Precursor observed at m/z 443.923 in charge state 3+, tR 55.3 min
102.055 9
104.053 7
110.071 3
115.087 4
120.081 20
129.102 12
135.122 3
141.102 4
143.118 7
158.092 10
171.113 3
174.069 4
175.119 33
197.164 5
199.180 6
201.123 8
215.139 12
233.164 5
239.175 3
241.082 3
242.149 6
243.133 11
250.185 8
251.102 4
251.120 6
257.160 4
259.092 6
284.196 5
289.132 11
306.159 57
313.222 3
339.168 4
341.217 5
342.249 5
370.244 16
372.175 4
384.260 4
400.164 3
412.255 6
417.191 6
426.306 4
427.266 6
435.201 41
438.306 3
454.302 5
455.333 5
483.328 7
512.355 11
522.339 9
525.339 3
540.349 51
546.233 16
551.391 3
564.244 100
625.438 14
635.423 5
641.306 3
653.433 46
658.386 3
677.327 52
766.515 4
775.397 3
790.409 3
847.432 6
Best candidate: KAGLLGLLEEMR - 0.99
Modifications: none
Matched intensity: 84%
Bonds covered: 9 of 11
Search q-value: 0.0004
Termini: one end was not made by the enzyme
Order taken from the database: K1-G3
Annotation: imm(E) = 102.055, imm(M) = 104.053, b3-H2O++ = 120.081, int(GL-CO) = 143.118, y1-NH3 = 158.092, int(GL) = 171.113, y1 = 175.119, int(LE-CO) = 215.139, b5-H2O++ = 233.164, int(EE-H2O) = 241.082, int(AGL) = 242.149, int(LE) = 243.133, b3 = 257.160, int(EE) = 259.092, int(GLL) = 284.196, y2-NH3 = 289.132, y2 = 306.159, y5++ = 339.168, int(GLLG) = 341.217, a4 = 342.249, b4 = 370.244, int(LEE) = 372.175, y3-H2O = 417.191, y3 = 435.201, a5 = 455.333, b5 = 483.328, a6 = 512.355, b6-H2O = 522.339, b6 = 540.349, y4-H2O = 546.233, y4 = 564.244, a7 = 625.438, b7-H2O = 635.423, b7 = 653.433, y5 = 677.327, b8 = 766.515, y6 = 790.409, y7 = 847.432

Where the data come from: The sample originates from Mus musculus. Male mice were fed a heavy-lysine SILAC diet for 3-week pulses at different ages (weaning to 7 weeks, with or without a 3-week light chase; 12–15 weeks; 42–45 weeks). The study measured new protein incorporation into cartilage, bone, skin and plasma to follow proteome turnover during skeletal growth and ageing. Recorded for this sample: treatment: pulsed SILAC heavy lysine diet. Proteolysis was carried out with trypsin. Acquired with HCD fragmentation.